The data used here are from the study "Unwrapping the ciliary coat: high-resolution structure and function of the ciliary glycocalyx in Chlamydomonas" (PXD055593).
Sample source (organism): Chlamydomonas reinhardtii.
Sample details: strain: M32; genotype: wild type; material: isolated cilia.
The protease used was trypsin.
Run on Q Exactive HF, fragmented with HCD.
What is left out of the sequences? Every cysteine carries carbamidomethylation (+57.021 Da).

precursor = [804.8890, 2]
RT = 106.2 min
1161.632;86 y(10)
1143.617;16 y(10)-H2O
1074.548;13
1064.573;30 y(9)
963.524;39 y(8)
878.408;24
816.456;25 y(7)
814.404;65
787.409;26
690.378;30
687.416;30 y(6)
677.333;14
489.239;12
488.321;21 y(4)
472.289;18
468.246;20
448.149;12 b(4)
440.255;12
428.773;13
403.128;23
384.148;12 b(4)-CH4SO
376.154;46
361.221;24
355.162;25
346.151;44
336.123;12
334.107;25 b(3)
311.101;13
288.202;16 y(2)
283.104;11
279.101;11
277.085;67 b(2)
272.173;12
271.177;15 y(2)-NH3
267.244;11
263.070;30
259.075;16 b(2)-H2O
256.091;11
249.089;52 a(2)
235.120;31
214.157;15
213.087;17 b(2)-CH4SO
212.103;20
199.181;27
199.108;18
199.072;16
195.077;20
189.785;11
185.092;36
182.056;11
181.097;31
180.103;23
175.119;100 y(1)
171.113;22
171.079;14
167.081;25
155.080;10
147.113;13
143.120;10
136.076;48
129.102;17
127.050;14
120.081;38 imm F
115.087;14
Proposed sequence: M[Oxidation]EGNPTFEQASLLR (99%)
Modifications: oxidation on M1
Error: +1.3 ppm
Intensity explained: 39%
Bond coverage: 10 of 13
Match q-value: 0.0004
Measured neutral mass: 1607.763 Da